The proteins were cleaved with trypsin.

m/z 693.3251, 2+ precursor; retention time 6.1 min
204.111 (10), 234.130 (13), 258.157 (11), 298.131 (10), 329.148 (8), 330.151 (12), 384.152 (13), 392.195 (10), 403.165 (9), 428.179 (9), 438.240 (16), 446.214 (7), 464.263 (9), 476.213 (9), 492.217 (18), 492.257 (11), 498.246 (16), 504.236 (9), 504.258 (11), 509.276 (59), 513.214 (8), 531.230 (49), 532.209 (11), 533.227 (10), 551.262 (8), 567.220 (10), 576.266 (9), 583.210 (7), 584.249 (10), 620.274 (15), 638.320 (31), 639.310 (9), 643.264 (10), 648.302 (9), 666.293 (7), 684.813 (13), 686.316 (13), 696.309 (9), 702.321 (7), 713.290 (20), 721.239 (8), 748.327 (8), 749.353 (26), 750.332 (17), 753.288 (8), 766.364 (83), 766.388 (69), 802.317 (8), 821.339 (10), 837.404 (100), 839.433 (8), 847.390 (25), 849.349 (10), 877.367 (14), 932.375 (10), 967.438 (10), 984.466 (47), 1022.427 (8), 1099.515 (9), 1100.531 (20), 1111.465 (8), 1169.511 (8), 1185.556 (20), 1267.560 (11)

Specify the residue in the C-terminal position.
That is lysine (K).

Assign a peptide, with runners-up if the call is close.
{"EASNFAQEAYQK": "99%"}

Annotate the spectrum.
y3 (438.240), y4 (509.276), y5 (638.320), y6 (766.364), y7 (837.404), y8 (984.466), y10 (1185.556), b6 (620.274), b7 (748.327), b8 (877.367), b10 (1111.465), y6-NH3 (749.353), y8-NH3 (967.438), b4-H2O (384.152), b5-H2O (531.230), b5-NH3 (532.209), precursor-NH3^2+ (684.813), internal-AQE (329.148), internal-FAQE (476.213)

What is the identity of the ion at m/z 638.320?
m/z 638.320: y5, the last 5 residues (EAYQK), charge 1+.

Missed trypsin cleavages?
None were missed.